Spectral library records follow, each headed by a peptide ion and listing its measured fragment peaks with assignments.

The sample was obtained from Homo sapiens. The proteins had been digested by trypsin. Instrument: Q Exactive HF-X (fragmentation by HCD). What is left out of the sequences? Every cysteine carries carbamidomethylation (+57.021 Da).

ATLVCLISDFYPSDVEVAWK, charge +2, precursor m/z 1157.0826
- 120.082 | 187 imm(F)
- 129.103 | 114 y1-18
- 136.076 | 117 imm(Y)
- 147.113 | 224 y1
- 159.092 | 184 imm(W)
- 175.120 | 159
- 185.166 | 118
- 201.125 | 155 int. IS
- 215.140 | 122 int. TL
- 229.119 | 173 int. VE
- 246.128 | 218 int. CL-28
- 260.107 | 160 int. VC
- 268.167 | 999 b3-18
- 274.123 | 341 int. CL
- 282.182 | 121
- 286.177 | 442 b3
- 333.193 | 333 y2
- 345.159 | 115
- 355.200 | 118
- 357.251 | 197 a4
- 371.193 | 118
- 373.193 | 350 int. LVC
- 377.145 | 125
- 385.247 | 380 b4
- 387.208 | 266 y3-17
- 399.185 | 150
- 404.230 | 462 y3
- 428.197 | 175
- 446.207 | 131
- 450.274 | 177
- 456.222 | 134
- 468.286 | 137
- 486.285 | 131
- 503.300 | 343 y4
- 527.271 | 164 b5-18
- 528.230 | 354 int. PSDVE
- 541.283 | 191
- 545.279 | 222 b5
- 555.279 | 197
- 559.293 | 162
- 573.287 | 111
- 627.296 | 289
- 632.344 | 242 y5
- 640.354 | 302 b6-18
- 654.359 | 180
- 658.364 | 326 b6
- 672.369 | 141
- 698.338 | 261
- 731.415 | 206 y6
- 753.439 | 127 b7-18
- 771.451 | 113 b7
- 801.399 | 111
- 912.514 | 440
- 974.516 | 110
- 1030.525 | 853 y9
- 1193.585 | 274 y10
- 1194.593 | 313 y10 iso1
- 1340.657 | 139 y11
- 1341.661 | 220 y11 iso1
- 1456.692 | 186
- 1542.724 | 322 y13
- 1543.721 | 610
- 1655.798 | 118 y14
- 1656.803 | 244
Posterior probability: 99%

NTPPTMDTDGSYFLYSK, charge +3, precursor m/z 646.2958
- 111.056 | 46
- 120.081 | 456 imm(F)
- 126.056 | 93
- 129.066 | 141
- 129.103 | 207 y1-18
- 130.087 | 130 y1-17
- 136.076 | 999 imm(Y)
- 143.082 | 321
- 147.114 | 234 y1
- 157.098 | 46
- 171.077 | 441
- 171.113 | 76
- 173.057 | 44 int. DG
- 181.099 | 89
- 188.104 | 649 a2
- 189.088 | 87 int. DT-28
- 198.088 | 52 b2-18
- 199.072 | 150 b2-17
- 199.108 | 103 y3(2+)
- 216.099 | 456 b2
- 216.134 | 106 y2-18
- 217.083 | 123 int. DT
- 223.109 | 94 int. SY-28
- 233.166 | 75 int. FL-28
- 234.146 | 640 y2
- 247.075 | 73 int. MD
- 251.103 | 60 int. SY
- 261.160 | 99 int. FL
- 278.151 | 92 int. TPP-18
- 283.144 | 97 int. YF-28
- 295.141 | 45 b3-18
- 296.161 | 284 int. TPP
- 311.140 | 117 int. YF
- 314.099 | 45
- 367.199 | 54
- 379.203 | 74 y3-18
- 397.209 | 672 y3
- 398.219 | 111
- 424.225 | 97 int. YFL
- 427.204 | 112 int. PPTM
- 445.177 | 62 int. PTMD
- 493.243 | 95 b5-18
- 510.294 | 427 y4
- 542.230 | 517 int. PPTMD
- 624.283 | 94 b6-18
- 625.269 | 140 b6-17
- 642.292 | 79 b6
- 643.281 | 118 int. PPTMDT
- 657.364 | 493 y5
- 739.310 | 67 b7-18
- 740.302 | 102 b7-17
- 758.310 | 159
- 820.428 | 272 y6
- 862.391 | 43
- 884.350 | 107
- 902.357 | 46
- 907.466 | 98 y7
- 964.481 | 261 y8
- 1009.607 | 55
- 1047.410 | 55
- 1065.420 | 49
- 1079.509 | 135 y9
- 1180.554 | 48 y10
- 1212.486 | 49
Posterior probability: 99%

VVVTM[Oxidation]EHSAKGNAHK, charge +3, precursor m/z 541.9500
- 110.072 | 169 imm(H)
- 129.103 | 187 y1-18
- 130.087 | 62 y1-17
- 147.113 | 113 y1
- 156.077 | 37
- 171.150 | 999 a2
- 173.129 | 118 int. VT-28
- 175.120 | 93
- 199.145 | 458 b2
- 201.124 | 107 int. VT
- 228.134 | 31
- 230.113 | 29
- 244.165 | 23
- 249.092 | 30 int. TM[Oxidation]
- 266.159 | 40
- 270.158 | 41
- 272.173 | 61
- 284.134 | 44
- 284.171 | 66 y2
- 286.152 | 138
- 344.204 | 25
- 355.206 | 26 y3
- 373.206 | 29
- 385.222 | 34
- 414.231 | 28
- 416.235 | 23
- 453.243 | 28
- 475.251 | 32 y9(2+)
- 508.259 | 95
- 524.259 | 57
- 525.231 | 25
- 526.272 | 119 y5
- 544.272 | 100
- 581.283 | 24
- 608.290 | 28
- 613.295 | 38 y11(2+)
- 614.271 | 24
- 622.797 | 28
- 631.814 | 59 y12-64(2+)
- 632.303 | 30
- 640.287 | 28
- 649.296 | 29
- 654.351 | 23
- 654.813 | 35 y12-18(2+)
- 655.303 | 28 y12-17(2+)
- 656.339 | 88
- 663.816 | 94 y12(2+)
- 666.330 | 36
- 672.348 | 45
- 672.834 | 28
- 681.351 | 132 y13-64(2+)
- 704.350 | 51 y13-18(2+)
- 704.840 | 34 y13-17(2+)
- 713.350 | 144 y13(2+)
- 725.410 | 45 y7
- 730.873 | 24
- 762.881 | 32 y14(2+)
- 763.369 | 23
- 812.441 | 84 y8
- 813.423 | 26
- 855.387 | 26
- 885.424 | 27
- 949.509 | 47 y9
- 1078.508 | 27
Posterior probability: 99%

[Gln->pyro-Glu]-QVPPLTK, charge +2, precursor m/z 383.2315
- 129.103 | 862 y1-18
- 130.087 | 659 y1-17
- 139.124 | 115
- 141.103 | 83
- 146.061 | 165
- 147.113 | 784 y1
- 150.092 | 268
- 152.071 | 77
- 152.108 | 58
- 155.119 | 112
- 165.103 | 78
- 167.119 | 535
- 169.134 | 200
- 174.056 | 175
- 175.120 | 90
- 179.119 | 70
- 183.114 | 151 a2
- 183.150 | 86
- 185.129 | 210
- 187.145 | 185
- 195.114 | 88
- 197.129 | 74
- 204.135 | 219
- 211.109 | 60 b2
- 211.145 | 93
- 230.151 | 172 y2-18
- 233.133 | 69
- 236.176 | 75
- 244.167 | 80
- 248.161 | 504 y2
- 264.172 | 138
- 266.187 | 59
- 278.180 | 194 y5(2+)
- 294.182 | 63 int. VPP
- 301.151 | 75
- 308.197 | 86 int. PPL
- 312.193 | 68 int. PLT
- 319.162 | 298
- 352.231 | 101
- 360.228 | 113
- 361.235 | 999
- 369.232 | 93
- 391.236 | 65
- 409.246 | 97 int. PPLT
- 414.236 | 63
- 427.257 | 132
- 432.246 | 163
- 446.314 | 270
- 456.285 | 69
- 458.299 | 470 y4
- 472.285 | 57
- 474.310 | 540
- 490.305 | 147 a5
- 518.301 | 130 b5
- 531.328 | 83
- 537.343 | 90 y5-18
- 547.365 | 164
- 553.337 | 120
- 555.352 | 714 y5
- 557.348 | 139
- 569.332 | 70
- 575.358 | 291
- 593.368 | 87
- 692.400 | 82
Posterior probability: 90%